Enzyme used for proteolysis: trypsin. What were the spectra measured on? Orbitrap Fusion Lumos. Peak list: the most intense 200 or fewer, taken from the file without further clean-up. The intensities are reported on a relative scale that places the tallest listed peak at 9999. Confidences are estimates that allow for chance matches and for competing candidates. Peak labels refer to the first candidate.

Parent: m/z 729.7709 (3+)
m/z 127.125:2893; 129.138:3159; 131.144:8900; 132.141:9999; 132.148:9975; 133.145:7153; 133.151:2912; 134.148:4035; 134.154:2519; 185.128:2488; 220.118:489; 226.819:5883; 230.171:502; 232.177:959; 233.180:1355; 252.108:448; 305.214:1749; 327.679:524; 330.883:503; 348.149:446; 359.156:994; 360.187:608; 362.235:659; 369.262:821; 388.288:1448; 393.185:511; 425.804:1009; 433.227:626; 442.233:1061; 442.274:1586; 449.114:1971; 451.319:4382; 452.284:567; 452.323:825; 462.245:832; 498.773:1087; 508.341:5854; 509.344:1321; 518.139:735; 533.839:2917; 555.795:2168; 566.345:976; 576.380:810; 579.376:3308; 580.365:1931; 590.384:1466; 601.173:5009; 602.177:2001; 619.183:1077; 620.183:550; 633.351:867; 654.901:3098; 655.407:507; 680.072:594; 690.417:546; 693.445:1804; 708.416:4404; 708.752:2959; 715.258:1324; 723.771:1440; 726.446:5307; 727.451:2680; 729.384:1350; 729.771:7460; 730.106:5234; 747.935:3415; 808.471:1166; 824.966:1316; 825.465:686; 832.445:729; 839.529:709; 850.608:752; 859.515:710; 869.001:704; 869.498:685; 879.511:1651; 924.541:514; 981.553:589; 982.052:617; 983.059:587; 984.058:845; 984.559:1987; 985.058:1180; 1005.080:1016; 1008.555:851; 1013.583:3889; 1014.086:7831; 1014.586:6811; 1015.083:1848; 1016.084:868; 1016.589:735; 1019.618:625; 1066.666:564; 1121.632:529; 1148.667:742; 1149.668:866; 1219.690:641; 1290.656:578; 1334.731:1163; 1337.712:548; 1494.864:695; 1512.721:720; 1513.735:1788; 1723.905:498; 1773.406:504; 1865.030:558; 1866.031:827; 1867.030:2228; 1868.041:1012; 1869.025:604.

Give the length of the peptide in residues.
A total of 11 residues.

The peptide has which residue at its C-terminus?
K = lysine.

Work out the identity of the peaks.
451.319: y1
580.365: y2
693.445: y3
808.471: y4
879.511: y5
1008.555: y6
1121.632: y7
1337.712: y9
369.262: b1++
850.608: b2
425.804: b2++
1066.666: b4
533.839: b4++
590.384: b5++
654.901: b6++
690.417: b7++
1494.864: b8
747.935: b8++
869.001: b10++
723.771: precursor-H2O+++
729.771: precursor+++
305.214: intact tag
127.125: reporter ion
129.138: reporter ion
131.144: reporter ion
132.141: reporter ion
132.148: reporter ion
133.145: reporter ion
133.151: reporter ion
134.148: reporter ion
134.154: reporter ion
452.323: y1 iso1
655.407: b6++ iso1
730.106: precursor+++ iso1
869.498: b10++ iso1

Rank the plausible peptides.
[+304.2071]-K[+304.2071]ISEIEADLEK[+304.2071]
Confidence: secure, 99%

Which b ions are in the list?
b1, b2, b4, b5, b6, b7, b8 and b10.

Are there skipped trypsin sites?
1, located after K1.